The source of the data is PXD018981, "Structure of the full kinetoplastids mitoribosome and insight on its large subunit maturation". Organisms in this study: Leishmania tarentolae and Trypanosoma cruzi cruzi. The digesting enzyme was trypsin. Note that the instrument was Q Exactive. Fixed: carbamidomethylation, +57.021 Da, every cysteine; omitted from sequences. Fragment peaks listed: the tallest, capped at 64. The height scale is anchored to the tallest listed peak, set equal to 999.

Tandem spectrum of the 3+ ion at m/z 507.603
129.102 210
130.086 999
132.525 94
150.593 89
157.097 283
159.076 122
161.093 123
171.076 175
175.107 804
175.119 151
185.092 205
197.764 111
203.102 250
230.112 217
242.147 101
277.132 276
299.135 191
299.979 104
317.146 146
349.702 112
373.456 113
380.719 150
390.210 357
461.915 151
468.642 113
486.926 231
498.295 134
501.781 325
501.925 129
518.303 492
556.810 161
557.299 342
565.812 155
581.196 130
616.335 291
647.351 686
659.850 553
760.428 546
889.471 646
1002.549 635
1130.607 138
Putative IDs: {"TTSTQLEIEKSGAR": "99%"}
Mods: none; Bond coverage: 10 of 13; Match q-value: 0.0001
Ion assignments: y(1) = 175.119 | y(4) = 390.210 | y(5) = 518.303 | y(6) = 647.351 | y(7) = 760.428 | y(7)^2+ = 380.719 | y(8) = 889.471 | y(9) = 1002.549 | y(9)^2+ = 501.781 | y(10) = 1130.607 | y(10)^2+ = 565.812 | y(11)^2+ = 616.335 | y(12)^2+ = 659.850 | b(2) = 203.102 | y(10)-H2O^2+ = 556.810 | b(2)-H2O = 185.092 | a(2) = 175.107 | parent-NH3^3+ = 501.925 | internal TQ = 230.112 | internal QL = 242.147 | internal STQ-H2O = 299.135 | internal STQ = 317.146